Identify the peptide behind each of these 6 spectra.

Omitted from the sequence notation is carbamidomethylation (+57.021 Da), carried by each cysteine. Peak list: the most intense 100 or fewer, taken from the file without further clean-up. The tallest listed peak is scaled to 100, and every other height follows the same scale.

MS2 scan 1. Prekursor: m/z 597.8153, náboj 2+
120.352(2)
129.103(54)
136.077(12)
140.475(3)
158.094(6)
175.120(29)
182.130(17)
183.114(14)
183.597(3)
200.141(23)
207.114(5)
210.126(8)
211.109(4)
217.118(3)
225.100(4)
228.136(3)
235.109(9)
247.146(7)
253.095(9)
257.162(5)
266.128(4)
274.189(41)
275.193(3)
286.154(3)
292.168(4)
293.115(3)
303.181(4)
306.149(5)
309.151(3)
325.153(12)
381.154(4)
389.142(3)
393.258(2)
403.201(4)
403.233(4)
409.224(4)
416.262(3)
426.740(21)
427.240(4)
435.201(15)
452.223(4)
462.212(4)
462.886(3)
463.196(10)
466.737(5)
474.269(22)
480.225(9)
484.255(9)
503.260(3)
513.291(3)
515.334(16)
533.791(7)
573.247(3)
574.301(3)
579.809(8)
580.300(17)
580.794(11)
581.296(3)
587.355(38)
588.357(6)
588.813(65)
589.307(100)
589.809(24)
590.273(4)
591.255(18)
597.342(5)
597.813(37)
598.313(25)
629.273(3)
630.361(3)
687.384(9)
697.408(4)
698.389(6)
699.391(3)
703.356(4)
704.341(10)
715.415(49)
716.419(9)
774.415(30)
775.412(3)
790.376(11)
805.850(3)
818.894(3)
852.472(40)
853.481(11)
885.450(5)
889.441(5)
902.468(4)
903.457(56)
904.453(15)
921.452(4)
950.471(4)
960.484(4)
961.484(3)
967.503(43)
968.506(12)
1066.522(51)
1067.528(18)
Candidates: {"QVDHQLAEVR": 0.99}
Formula: C50H83N17O17
Calculated mass: 1193.6153 Da
Backbone bonds with an ion: 9 of 9
Protein match: Breast cancer metastasis-suppressor 1-like protein (LOC113503653, A0A7E5WMY6)
Precursor neutral mass: 1193.616 Da
Order not fixed by the main ion series: none
Peak assignments: 158.094 -> y1-NH3 | 175.120 -> y1 | 200.141 -> a2 | 210.126 -> b2-H2O | 211.109 -> b2-NH3 | 225.100 -> internal DH-CO | 228.136 -> b2 | 253.095 -> internal DH | 257.162 -> y2-NH3 | 266.128 -> internal HQ | 274.189 -> y2 | 275.193 -> y2 isotope | 325.153 -> b3-H2O | 381.154 -> internal DHQ | 403.233 -> y3 | 426.740 -> y7++ | 427.240 -> y7++ isotope | 452.223 -> b8-H2O++ | 462.212 -> b4-H2O | 463.196 -> b4-NH3 | 474.269 -> y4 | 480.225 -> b4 | 484.255 -> y8++ | 533.791 -> y9++ | 587.355 -> y5 | 588.357 -> y5 isotope | 588.813 -> precursor-H2O++ | 589.307 -> precursor-NH3++ | 589.809 -> precursor-NH3++ isotope | 590.273 -> b5-H2O | 591.255 -> b5-NH3 | 697.408 -> y6-H2O | 698.389 -> y6-NH3 | 699.391 -> y6-NH3 isotope | 703.356 -> b6-H2O | 704.341 -> b6-NH3 | 715.415 -> y6 | 716.419 -> y6 isotope | 852.472 -> y7 | 853.481 -> y7 isotope | 921.452 -> b8 | 950.471 -> y8-NH3 | 967.503 -> y8 | 968.506 -> y8 isotope

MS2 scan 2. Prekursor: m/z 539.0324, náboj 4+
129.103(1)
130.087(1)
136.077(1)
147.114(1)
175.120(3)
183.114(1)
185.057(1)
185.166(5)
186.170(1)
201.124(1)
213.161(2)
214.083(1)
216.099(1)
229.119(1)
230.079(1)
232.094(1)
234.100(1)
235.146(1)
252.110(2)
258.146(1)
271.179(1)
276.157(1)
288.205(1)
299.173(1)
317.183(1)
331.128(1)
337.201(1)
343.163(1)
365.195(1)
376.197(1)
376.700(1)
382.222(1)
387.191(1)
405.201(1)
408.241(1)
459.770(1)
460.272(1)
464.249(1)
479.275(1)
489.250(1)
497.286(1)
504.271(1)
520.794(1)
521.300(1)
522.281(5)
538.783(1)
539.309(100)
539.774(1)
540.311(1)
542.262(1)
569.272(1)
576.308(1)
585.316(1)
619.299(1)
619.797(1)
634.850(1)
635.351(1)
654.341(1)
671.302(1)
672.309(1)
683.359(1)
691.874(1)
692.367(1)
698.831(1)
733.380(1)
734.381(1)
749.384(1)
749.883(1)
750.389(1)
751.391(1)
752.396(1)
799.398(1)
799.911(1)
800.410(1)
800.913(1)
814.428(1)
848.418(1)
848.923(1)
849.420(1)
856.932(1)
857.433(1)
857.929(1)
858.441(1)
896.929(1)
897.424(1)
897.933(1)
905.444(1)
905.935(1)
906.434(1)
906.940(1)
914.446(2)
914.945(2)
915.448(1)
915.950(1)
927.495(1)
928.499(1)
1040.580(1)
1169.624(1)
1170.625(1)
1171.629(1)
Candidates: {"IVIDNTDNVEIKKEHEEK": 0.99}
Formula: C92H153N25O34
Calculated mass: 2152.1012 Da
Backbone bonds with an ion: 16 of 17
Protein match: Venom dipeptidyl peptidase 4 (LOC113501552, A0A7E5WD01)
Precursor neutral mass: 2152.100 Da
Order not fixed by the main ion series: I1-V2
Peak assignments: 129.103 -> y1-H2O | 130.087 -> y1-NH3 | 147.114 -> y1 | 185.166 -> a2 | 186.170 -> a2 isotope | 201.124 -> internal ID-CO | 213.161 -> b2 | 216.099 -> internal NT | 229.119 -> internal ID | 230.079 -> internal DN | 258.146 -> y2-H2O | 276.157 -> y2 | 331.128 -> internal DNT | 343.163 -> internal IDN | 387.191 -> y3-H2O | 405.201 -> y3 | 464.249 -> y7++ | 520.794 -> y8++ | 542.262 -> y4 | 576.308 -> y9-H2O++ | 585.316 -> y9++ | 634.850 -> y10++ | 635.351 -> y10++ isotope | 671.302 -> y5 | 672.309 -> y5 isotope | 683.359 -> y11-NH3++ | 691.874 -> y11++ | 749.384 -> y12++ | 749.883 -> y12++ isotope | 750.389 -> y12++ 2nd isotope | 799.398 -> y6 | 799.911 -> y13++ | 800.410 -> y13++ isotope | 800.913 -> y13++ 2nd isotope | 848.418 -> y14-NH3++ | 848.923 -> y14-NH3++ isotope | 849.420 -> y14-NH3++ 2nd isotope | 856.932 -> y14++ | 857.433 -> y14++ isotope | 857.929 -> y14++ 2nd isotope | 905.444 -> y15-H2O++ | 905.935 -> y15-NH3++ | 906.434 -> y15-NH3++ isotope | 906.940 -> y15-NH3++ 2nd isotope | 914.446 -> y15++ | 914.945 -> y15++ isotope | 915.448 -> y15++ 2nd isotope | 915.950 -> y15++ 3rd isotope | 927.495 -> y7 | 928.499 -> y7 isotope | 1040.580 -> y8 | 1169.624 -> y9 | 1170.625 -> y9 isotope | 1171.629 -> y9 2nd isotope

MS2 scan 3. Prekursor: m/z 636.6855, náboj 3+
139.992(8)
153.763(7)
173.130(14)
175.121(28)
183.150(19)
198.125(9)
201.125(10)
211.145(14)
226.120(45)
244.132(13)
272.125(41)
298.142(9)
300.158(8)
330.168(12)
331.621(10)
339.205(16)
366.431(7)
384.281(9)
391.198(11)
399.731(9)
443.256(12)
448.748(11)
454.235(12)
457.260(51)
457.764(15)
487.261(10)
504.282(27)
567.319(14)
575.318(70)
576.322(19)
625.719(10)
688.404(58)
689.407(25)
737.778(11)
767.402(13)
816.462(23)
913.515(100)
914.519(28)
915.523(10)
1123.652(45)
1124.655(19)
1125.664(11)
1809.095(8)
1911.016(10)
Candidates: {"DGVLTVEAPLPQLAITDR": 0.99}
Formula: C84H142N22O28
Calculated mass: 1907.0364 Da
Backbone bonds with an ion: 9 of 17
Precursor neutral mass: 1907.035 Da
Order not fixed by the main ion series: D1-V3, L4-A8, P9-L10, T16-D17
Peak assignments: 173.130 -> internal TV-CO | 175.121 -> y1 | 183.150 -> internal PL-CO | 198.125 -> internal PQ-CO | 201.125 -> internal TV | 211.145 -> internal PL | 226.120 -> internal PQ | 244.132 -> a3 | 272.125 -> b3 | 298.142 -> internal EAP | 300.158 -> internal VEA | 330.168 -> internal TVE | 339.205 -> internal LPQ | 391.198 -> y3 | 399.731 -> y7-H2O++ | 448.748 -> y8-NH3++ | 457.260 -> y8++ | 457.764 -> y8++ isotope | 504.282 -> y4 | 567.319 -> b6-H2O | 575.318 -> y5 | 576.322 -> y5 isotope | 688.404 -> y6 | 689.407 -> y6 isotope | 767.402 -> b8-H2O | 816.462 -> y7 | 913.515 -> y8 | 914.519 -> y8 isotope | 915.523 -> y8 2nd isotope | 1123.652 -> y10 | 1124.655 -> y10 isotope | 1125.664 -> y10 2nd isotope

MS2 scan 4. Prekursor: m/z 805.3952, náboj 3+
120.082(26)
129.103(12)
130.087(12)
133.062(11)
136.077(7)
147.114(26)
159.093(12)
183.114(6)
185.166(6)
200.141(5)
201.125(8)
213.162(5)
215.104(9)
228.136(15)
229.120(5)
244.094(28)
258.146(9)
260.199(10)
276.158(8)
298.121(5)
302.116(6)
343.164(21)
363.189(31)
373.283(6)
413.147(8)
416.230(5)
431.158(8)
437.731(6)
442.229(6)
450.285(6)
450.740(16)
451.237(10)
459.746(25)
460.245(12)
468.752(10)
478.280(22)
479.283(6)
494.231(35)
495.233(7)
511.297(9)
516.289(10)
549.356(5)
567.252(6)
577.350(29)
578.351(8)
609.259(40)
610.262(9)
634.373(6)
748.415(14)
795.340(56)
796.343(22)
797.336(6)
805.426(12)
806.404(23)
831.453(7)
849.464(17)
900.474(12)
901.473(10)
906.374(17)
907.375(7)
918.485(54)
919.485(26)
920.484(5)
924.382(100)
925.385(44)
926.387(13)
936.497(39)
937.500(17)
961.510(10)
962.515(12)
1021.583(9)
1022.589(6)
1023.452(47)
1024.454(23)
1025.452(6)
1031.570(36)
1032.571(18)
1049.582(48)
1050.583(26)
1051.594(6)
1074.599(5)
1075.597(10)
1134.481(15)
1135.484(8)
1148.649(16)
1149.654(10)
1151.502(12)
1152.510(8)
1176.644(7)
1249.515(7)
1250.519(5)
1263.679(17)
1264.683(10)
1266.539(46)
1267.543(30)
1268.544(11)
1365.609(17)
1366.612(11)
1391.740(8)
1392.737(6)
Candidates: {"LNIHVGNTSLVDQVEWDMSEK": 0.99}
Formula: C104H164N28O36S
Calculated mass: 2413.1584 Da
Backbone bonds with an ion: 18 of 20
Protein match: SWI/SNF-related matrix-associated actin-dependent regulator of chromatin subfamily B member 1-A isoform X1 (LOC113503098, A0A7E5WKR5)
Precursor neutral mass: 2413.164 Da
Order not fixed by the main ion series: L1-N2, I3-H4
Peak assignments: 129.103 -> y1-H2O | 130.087 -> y1-NH3 | 147.114 -> y1 | 159.093 -> imm(W) | 183.114 -> internal SL-H2O | 185.166 -> internal LV-CO | 200.141 -> a2 | 201.125 -> internal SL | 213.162 -> internal LV | 215.104 -> internal VD | 228.136 -> b2 | 229.120 -> internal VE | 244.094 -> internal DQ | 258.146 -> y2-H2O | 276.158 -> y2 | 302.116 -> internal WD | 343.164 -> internal VDQ | 363.189 -> y3 | 413.147 -> internal EWD-H2O | 416.230 -> b8-H2O++ | 431.158 -> internal EWD | 442.229 -> internal VDQV | 450.285 -> a4 | 459.746 -> b9-H2O++ | 460.245 -> b9-H2O++ isotope | 468.752 -> b9++ | 478.280 -> b4 | 479.283 -> b4 isotope | 494.231 -> y4 | 495.233 -> y4 isotope | 516.289 -> b10-H2O++ | 549.356 -> a5 | 567.252 -> y9-H2O++ | 577.350 -> b5 | 578.351 -> b5 isotope | 609.259 -> y5 | 610.262 -> y5 isotope | 634.373 -> b6 | 748.415 -> b7 | 795.340 -> y6 | 796.343 -> y6 isotope | 831.453 -> b8-H2O | 849.464 -> b8 | 906.374 -> y7-H2O | 907.375 -> y7-H2O isotope | 918.485 -> b9-H2O | 919.485 -> b9-H2O isotope | 920.484 -> b9-H2O 2nd isotope | 924.382 -> y7 | 925.385 -> y7 isotope | 926.387 -> y7 2nd isotope | 936.497 -> b9 | 937.500 -> b9 isotope | 1021.583 -> a10 | 1022.589 -> a10 isotope | 1023.452 -> y8 | 1024.454 -> y8 isotope | 1025.452 -> y8 2nd isotope | 1031.570 -> b10-H2O | 1032.571 -> b10-H2O isotope | 1049.582 -> b10 | 1050.583 -> b10 isotope | 1051.594 -> b10 2nd isotope | 1134.481 -> y9-NH3 | 1135.484 -> y9-NH3 isotope | 1148.649 -> b11 | 1149.654 -> b11 isotope | 1151.502 -> y9 | 1152.510 -> y9 isotope | 1249.515 -> y10-NH3 | 1250.519 -> y10-NH3 isotope | 1263.679 -> b12 | 1264.683 -> b12 isotope | 1266.539 -> y10 | 1267.543 -> y10 isotope | 1268.544 -> y10 2nd isotope | 1365.609 -> y11 | 1366.612 -> y11 isotope | 1391.740 -> b13 | 1392.737 -> b13 isotope

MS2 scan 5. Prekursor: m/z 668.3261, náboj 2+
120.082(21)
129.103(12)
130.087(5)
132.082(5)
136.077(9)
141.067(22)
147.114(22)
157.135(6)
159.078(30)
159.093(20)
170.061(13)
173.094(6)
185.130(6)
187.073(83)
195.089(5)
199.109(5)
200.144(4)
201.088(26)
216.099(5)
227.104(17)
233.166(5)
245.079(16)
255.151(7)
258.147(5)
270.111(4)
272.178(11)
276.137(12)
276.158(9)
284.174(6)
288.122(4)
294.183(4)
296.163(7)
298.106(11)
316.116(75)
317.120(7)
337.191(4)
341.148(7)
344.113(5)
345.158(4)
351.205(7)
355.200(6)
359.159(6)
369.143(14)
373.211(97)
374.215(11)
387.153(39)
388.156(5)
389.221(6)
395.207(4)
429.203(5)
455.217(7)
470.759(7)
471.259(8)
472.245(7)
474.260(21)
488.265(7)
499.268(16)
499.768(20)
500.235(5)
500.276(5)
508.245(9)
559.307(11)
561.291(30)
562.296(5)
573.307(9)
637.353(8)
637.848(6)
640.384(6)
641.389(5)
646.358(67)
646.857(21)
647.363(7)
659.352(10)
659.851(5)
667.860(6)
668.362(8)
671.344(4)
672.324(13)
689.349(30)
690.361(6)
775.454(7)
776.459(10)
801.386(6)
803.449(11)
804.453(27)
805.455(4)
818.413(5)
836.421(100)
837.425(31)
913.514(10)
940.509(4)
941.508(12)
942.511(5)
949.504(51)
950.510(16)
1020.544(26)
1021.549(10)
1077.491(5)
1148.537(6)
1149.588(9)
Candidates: {"ADEALFQSTPEK": 0.99}
Formula: C58H90N14O22
Calculated mass: 1334.6354 Da
Backbone bonds with an ion: 10 of 11
Protein match: SWI/SNF-related matrix-associated actin-dependent regulator of chromatin subfamily B member 1-A isoform X1 (LOC113503098, A0A7E5WKR5)
Precursor neutral mass: 1334.638 Da
Order not fixed by the main ion series: A1-D2
Peak assignments: 120.082 -> imm(F) | 129.103 -> y1-H2O | 130.087 -> y1-NH3 | 147.114 -> y1 | 157.135 -> internal AL-CO | 159.078 -> a2 | 173.094 -> internal EA-CO | 185.130 -> internal AL | 187.073 -> b2 | 199.109 -> internal TP | 201.088 -> internal EA | 216.099 -> internal QS | 227.104 -> internal PE | 245.079 -> internal DE | 258.147 -> y2-H2O | 276.137 -> internal FQ | 276.158 -> y2 | 288.122 -> a3 | 298.106 -> b3-H2O | 316.116 -> b3 | 317.120 -> b3 isotope | 355.200 -> y3-H2O | 359.159 -> a4 | 369.143 -> b4-H2O | 373.211 -> y3 | 374.215 -> y3 isotope | 387.153 -> b4 | 388.156 -> b4 isotope | 389.221 -> internal LFQ | 429.203 -> internal DEAL | 472.245 -> a5 | 474.260 -> y4 | 500.235 -> b5 | 561.291 -> y5 | 562.296 -> y5 isotope | 671.344 -> y6-H2O | 672.324 -> y6-NH3 | 689.349 -> y6 | 818.413 -> y7-H2O | 836.421 -> y7 | 837.425 -> y7 isotope | 949.504 -> y8 | 950.510 -> y8 isotope | 1020.544 -> y9 | 1021.549 -> y9 isotope | 1149.588 -> y10

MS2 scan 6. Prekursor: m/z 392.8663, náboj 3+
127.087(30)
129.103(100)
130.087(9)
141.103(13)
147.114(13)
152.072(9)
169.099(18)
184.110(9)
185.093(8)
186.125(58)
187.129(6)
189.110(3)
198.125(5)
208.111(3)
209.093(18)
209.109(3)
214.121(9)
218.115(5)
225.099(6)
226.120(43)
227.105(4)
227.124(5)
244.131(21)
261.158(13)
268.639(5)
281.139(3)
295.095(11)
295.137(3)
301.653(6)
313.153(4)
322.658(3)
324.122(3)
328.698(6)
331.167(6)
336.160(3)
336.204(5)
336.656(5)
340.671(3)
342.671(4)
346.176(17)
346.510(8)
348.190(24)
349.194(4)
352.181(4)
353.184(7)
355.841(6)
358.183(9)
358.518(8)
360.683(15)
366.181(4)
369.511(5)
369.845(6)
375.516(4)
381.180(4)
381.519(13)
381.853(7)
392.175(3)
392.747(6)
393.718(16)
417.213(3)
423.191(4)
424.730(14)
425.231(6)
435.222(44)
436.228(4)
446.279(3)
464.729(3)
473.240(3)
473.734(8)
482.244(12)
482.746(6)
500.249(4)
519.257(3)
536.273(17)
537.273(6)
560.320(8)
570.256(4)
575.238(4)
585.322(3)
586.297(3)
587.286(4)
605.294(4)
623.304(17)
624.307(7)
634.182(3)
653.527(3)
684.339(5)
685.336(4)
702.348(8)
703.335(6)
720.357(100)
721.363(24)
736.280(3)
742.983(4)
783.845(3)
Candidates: {"NVDKPSTSSNK": 0.99}
Formula: C47H81N15O20
Calculated mass: 1175.5782 Da
Backbone bonds with an ion: 9 of 10
Protein match: Uncharacterized protein LOC113494676 isoform X1 (LOC113494676, A0A7E5VKP1)
Precursor neutral mass: 1175.577 Da
Order not fixed by the main ion series: N1-V2
Peak assignments: 129.103 -> y1-H2O | 130.087 -> y1-NH3 | 147.114 -> y1 | 185.093 -> internal PS | 186.125 -> a2 | 187.129 -> a2 isotope | 209.109 -> y4-H2O++ | 214.121 -> b2 | 218.115 -> y4++ | 244.131 -> y2-NH3 | 261.158 -> y2 | 268.639 -> y5++ | 331.167 -> y3-NH3 | 348.190 -> y3 | 349.194 -> y3 isotope | 360.683 -> y7++ | 417.213 -> y4-H2O | 424.730 -> y8++ | 425.231 -> y8++ isotope | 435.222 -> y4 | 436.228 -> y4 isotope | 473.240 -> y9-H2O++ | 473.734 -> y9-NH3++ | 482.244 -> y9++ | 482.746 -> y9++ isotope | 536.273 -> y5 | 537.273 -> y5 isotope | 605.294 -> y6-H2O | 623.304 -> y6 | 624.307 -> y6 isotope | 702.348 -> y7-H2O | 703.335 -> y7-NH3 | 720.357 -> y7 | 721.363 -> y7 isotope

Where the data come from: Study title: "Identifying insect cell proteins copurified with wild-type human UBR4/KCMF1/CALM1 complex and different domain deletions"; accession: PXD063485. Species: Trichoplusia ni. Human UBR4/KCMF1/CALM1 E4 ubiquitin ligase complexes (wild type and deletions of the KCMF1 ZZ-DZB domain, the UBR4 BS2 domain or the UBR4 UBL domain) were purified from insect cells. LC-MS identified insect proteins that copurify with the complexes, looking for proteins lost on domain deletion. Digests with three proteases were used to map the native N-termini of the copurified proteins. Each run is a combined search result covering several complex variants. For digestion, trypsin was used. The spectra come from Orbitrap Exploris 480, and fragmentation was by HCD.